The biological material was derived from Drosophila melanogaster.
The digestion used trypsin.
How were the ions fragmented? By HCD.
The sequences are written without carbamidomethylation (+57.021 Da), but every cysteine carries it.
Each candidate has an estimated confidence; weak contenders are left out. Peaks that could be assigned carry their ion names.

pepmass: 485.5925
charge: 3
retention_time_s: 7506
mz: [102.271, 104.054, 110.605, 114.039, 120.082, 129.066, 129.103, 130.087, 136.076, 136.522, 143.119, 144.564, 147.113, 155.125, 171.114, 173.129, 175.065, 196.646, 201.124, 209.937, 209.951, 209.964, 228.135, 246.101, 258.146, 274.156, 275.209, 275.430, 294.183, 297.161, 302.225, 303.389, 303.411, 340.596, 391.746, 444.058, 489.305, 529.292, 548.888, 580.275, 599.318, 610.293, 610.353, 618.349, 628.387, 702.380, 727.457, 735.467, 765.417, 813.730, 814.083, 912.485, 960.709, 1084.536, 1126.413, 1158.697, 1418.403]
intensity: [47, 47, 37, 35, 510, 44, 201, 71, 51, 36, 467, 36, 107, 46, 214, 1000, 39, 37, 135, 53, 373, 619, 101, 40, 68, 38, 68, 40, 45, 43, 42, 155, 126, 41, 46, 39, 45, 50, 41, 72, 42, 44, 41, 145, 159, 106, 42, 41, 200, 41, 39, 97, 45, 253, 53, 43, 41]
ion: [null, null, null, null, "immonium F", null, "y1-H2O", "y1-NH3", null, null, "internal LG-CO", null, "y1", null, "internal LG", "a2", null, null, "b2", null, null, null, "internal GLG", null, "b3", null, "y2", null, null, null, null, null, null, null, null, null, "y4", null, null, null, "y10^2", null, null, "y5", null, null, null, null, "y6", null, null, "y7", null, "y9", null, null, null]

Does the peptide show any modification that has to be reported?
No.

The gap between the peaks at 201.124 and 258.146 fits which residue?
With a residue mass of 57.021, glycine (G) matches the gap of 57.022.

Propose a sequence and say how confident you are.
SLGLGDFFEDVKK, 99%

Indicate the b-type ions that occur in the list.
b2 and b3.